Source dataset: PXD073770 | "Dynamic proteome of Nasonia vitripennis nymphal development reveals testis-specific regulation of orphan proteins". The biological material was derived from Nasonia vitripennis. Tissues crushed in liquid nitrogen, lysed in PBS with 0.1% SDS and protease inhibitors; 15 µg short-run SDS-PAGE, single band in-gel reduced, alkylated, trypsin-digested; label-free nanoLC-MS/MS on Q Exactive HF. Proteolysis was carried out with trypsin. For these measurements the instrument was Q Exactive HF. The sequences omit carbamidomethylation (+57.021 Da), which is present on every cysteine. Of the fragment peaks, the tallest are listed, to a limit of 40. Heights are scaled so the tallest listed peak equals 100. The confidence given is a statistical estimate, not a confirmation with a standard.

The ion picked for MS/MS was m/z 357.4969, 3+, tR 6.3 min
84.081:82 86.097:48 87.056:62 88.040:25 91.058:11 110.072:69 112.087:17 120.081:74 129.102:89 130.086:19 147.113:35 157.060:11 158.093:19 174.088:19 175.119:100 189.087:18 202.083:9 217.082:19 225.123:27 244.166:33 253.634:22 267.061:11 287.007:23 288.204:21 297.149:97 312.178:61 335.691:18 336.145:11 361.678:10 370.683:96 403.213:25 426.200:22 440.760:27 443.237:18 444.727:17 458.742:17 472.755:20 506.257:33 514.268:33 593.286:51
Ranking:
* NSEFSGHHR	almost certain, 99%
Modified residues: none
Molecular formula: C44H63N17O15
Calculated mass: 1069.4690 Da
Mass error: -0.1 ppm
Backbone bonds with an ion: 7 of 8
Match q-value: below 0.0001
Source protein: Integrin alpha-2 domain-containing protein (100117073, A0A7M7LUC0)
Residues: 206-214
Precursor neutral mass: 1069.469 Da
Assignments: 87.06 a1 | 110.07 imm. H | 112.09 imm. R-NH3 | 120.08 imm. F | 158.09 y1-NH3 | 174.09 a2 | 175.12 y1 | 189.09 internal-SE-CO | 202.08 b2 | 217.08 internal-SE | 225.12 y3++ | 253.63 y4++ | 297.15 y5++ | 312.18 y2 | 361.68 y6-H2O++ | 370.68 y6++ | 426.20 y7-H2O++ | 506.26 y4 | 593.29 y5